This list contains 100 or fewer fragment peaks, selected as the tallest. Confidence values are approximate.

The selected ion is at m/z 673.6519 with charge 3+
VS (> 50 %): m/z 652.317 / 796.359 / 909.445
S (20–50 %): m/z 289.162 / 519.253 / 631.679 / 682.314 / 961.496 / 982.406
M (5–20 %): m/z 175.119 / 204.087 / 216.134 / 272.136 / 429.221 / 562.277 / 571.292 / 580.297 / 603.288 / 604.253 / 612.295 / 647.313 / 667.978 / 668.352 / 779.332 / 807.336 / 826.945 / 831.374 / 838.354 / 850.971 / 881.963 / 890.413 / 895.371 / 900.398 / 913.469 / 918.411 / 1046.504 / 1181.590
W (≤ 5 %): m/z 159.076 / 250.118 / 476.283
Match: ARDNM[Oxidation]FSGSKINYTENR
How sure: 99%
Mods: oxidation on M5
Elemental formula: C83H131N27O30S
Precursor mass error: +3.1 ppm
Explained intensity: 73%
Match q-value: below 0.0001
Protein match: Glucose-6-phosphate isomerase (Gpi, P06745)
Taxon: Mus musculus
Observed mass: 2017.934 Da
Fragment matches: 796.36 y6, 909.45 y7, 652.32 precursor-CH4SO³⁺, 682.31 y5, 519.25 y4, 289.16 y2, 982.41 b9, 1046.50 b10-CH4SO, 918.41 b9-CH4SO, 1181.59 y10, 779.33 y6-NH3, 895.37 b8, 831.37 b8-CH4SO, 612.30 b11²⁺, 667.98 precursor-NH3³⁺, 175.12 y1, 838.35 b7, 216.13 internal-SK, 603.29 b11-H2O²⁺, 272.14 y2-NH3, 604.25 b5

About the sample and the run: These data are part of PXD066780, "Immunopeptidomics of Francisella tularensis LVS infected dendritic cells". Digestion enzyme: none used. These spectra were measured on Q Exactive.